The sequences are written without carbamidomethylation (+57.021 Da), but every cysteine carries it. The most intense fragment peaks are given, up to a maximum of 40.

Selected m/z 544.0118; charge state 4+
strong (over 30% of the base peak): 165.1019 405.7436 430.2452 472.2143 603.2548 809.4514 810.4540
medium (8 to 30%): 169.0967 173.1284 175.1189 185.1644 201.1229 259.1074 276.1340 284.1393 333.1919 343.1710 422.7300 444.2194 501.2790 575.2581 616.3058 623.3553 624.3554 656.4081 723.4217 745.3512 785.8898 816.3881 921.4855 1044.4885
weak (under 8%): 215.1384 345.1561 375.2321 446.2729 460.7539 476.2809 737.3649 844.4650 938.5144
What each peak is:
* 333.1919 = y2
* 430.2452 = y3
* 501.2790 = y4
* 616.3058 = y5
* 745.3512 = y6
* 816.3881 = y7
* 1044.4885 = y9
* 737.3649 = y13^2+
* 785.8898 = y14^2+
* 343.1710 = b3
* 472.2143 = b4
* 603.2548 = b5
* 444.2194 = a4
* 575.2581 = a5
First choice: RDAEMPATEKDLAEDAPWK (prob. 99%)
Mods: none | Chemical formula: C93H145N25O33S | Theoretical neutral mass: 2172.0157 Da | Precursor error: +1.1 ppm | Bonds covered: 11 of 18 | Species: Homo sapiens | Precursor neutral mass: 2172.018 Da | Stretches of unproven order: R1-A3, A7-K10, D11-L12, W18-K19

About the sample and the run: The sample material stems from Homo sapiens. The sample: material: saphenous vein tissue; clinical group: normal saphenous vein; extract: 0.5 M NaCl extract. Tandem mass spectra were obtained by HCD.